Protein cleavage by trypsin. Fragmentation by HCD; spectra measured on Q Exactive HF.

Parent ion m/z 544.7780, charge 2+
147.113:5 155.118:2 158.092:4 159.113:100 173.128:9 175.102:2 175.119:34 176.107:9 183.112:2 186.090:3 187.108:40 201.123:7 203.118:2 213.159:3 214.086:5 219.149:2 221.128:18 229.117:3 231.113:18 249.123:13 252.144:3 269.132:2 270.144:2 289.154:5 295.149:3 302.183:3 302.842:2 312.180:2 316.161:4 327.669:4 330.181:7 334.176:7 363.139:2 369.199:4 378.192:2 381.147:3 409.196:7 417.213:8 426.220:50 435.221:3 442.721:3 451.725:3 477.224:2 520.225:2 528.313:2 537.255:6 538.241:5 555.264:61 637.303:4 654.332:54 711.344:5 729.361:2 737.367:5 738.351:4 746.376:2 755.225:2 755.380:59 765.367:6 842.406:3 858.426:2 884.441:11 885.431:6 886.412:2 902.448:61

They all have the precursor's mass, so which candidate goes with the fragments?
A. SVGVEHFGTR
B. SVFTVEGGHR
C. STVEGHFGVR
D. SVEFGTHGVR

B, sequence SVFTVEGGHR. How many b and y ions match? 4 for A, 14 for B, 1 for C and 4 for D.

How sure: 99%
Assignments: 175.119 (y1) | 312.180 (y2) | 369.199 (y3) | 426.220 (y4) | 555.264 (y5) | 654.332 (y6) | 327.669 (y6++) | 755.380 (y7) | 378.192 (y7++) | 902.448 (y8) | 451.725 (y8++) | 187.108 (b2) | 334.176 (b3) | 435.221 (b4) | 158.092 (y1-NH3) | 295.149 (y2-NH3) | 409.196 (y4-NH3) | 537.255 (y5-H2O) | 538.241 (y5-NH3) | 269.132 (y5-H2O++) | 637.303 (y6-NH3) | 737.367 (y7-H2O) | 738.351 (y7-NH3) | 884.441 (y8-H2O) | 442.721 (y8-H2O++) | 417.213 (b4-H2O) | 159.113 (a2) | 173.128 (internal TV-CO) | 183.112 (internal TV-H2O) | 201.123 (internal TV) | 221.128 (internal FT-CO) | 229.117 (internal VE) | 231.113 (internal FT-H2O) | 249.123 (internal FT)